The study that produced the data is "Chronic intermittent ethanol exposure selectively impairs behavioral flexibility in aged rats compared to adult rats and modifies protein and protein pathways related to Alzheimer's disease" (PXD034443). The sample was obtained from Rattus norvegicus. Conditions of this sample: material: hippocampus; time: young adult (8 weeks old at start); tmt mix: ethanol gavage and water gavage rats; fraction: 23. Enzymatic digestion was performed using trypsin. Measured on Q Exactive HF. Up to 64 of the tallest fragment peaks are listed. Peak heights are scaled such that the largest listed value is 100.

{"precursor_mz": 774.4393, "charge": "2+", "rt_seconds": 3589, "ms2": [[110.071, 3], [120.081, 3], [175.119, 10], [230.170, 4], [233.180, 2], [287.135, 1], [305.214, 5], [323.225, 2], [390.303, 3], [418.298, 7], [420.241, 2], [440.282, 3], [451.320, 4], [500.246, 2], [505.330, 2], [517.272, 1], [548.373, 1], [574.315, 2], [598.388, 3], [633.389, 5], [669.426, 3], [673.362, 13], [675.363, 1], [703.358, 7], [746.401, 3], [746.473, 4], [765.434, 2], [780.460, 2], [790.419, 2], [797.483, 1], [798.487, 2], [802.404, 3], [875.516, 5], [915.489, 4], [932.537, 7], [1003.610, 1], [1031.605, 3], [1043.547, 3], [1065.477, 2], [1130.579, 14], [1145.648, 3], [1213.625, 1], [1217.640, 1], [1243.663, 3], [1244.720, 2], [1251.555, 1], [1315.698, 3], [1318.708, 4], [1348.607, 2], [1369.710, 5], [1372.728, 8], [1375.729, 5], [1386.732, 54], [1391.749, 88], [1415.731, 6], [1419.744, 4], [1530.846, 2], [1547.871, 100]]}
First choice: [+304.2071]-LSQLEGVNVER
Reliability: secure, 99%
Mods: a TMTpro tag on the N-terminus
Elemental formula: C60[13C]7H115N17[15N]2O22
Calculated mass: 1546.8640 Da
Mass error: +0.1 ppm
Share of listed intensity explained: 46%
Backbone bonds with an ion: 10 of 10
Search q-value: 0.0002
Assigned peaks: p = 1547.87, y_10 = 1130.58, y_6 = 673.36, y_1 = 175.12, b_6 = 932.54, b_1 = 418.30, b_5 = 875.52, b_3 = 633.39, tag ion = 305.21, b_4 = 746.47, y_8 = 915.49, a_1 = 390.30, y_7 = 802.40, b_7 = 1031.61, y_9 = 1043.55, b_8 = 1145.65, b_2 = 505.33, y_4-17 = 500.25, p-18^2 = 765.43, b_9 = 1244.72, y_2-17 = 287.14, y_4 = 517.27, a_7 = 1003.61